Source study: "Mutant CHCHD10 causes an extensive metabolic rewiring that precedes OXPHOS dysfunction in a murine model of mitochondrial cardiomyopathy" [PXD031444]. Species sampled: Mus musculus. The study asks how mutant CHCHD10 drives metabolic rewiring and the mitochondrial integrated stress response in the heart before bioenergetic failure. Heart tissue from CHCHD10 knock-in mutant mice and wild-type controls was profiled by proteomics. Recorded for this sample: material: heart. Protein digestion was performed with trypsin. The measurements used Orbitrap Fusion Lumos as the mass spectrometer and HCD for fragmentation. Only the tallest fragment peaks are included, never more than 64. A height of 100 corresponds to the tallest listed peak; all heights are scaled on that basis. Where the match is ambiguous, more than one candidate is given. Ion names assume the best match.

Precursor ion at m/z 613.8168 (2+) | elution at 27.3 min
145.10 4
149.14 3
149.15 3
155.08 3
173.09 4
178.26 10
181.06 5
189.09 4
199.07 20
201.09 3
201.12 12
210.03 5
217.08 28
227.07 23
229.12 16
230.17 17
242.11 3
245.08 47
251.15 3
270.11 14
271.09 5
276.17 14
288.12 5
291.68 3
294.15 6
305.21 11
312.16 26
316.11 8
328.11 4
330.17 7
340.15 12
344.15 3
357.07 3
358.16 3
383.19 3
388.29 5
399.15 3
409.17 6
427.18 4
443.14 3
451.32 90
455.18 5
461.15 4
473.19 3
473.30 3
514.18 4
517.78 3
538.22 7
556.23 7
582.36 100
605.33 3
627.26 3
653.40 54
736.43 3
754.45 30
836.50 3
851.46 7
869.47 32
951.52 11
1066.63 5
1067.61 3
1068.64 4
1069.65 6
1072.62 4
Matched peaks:
582.36	y2
451.32	y1
653.40	y3
245.08	b2
869.47	y5
754.45	y4
217.08	a2
227.07	b2-H2O
229.12	int(DI)
270.11	int(DTA-H2O)
340.15	b3-H2O
201.12	int(DI-CO)
305.21	intact tag
330.17	a3
556.23	b5-H2O
851.46	y5-H2O
455.18	b4-H2O
288.12	int(DTA)
173.09	int(TA)
145.10	int(TA-CO)
473.19	b4
155.08	int(TA-H2O)
344.15	int(DID)
627.26	b6-H2O
736.43	y4-H2O
358.16	b3
Possible identities:
1. EDIDTAMK[TMTpro] [0.99]
Elemental formula: C45[13C]7H88N10[15N]2O19S
Error: +0.5 ppm
Bond coverage: 6 of 7
Source protein: Hydroxyacyl-coenzyme A dehydrogenase, mitochondrial (Hadh, Q61425)
Organism: Mus musculus
Observed mass: 1225.619 Da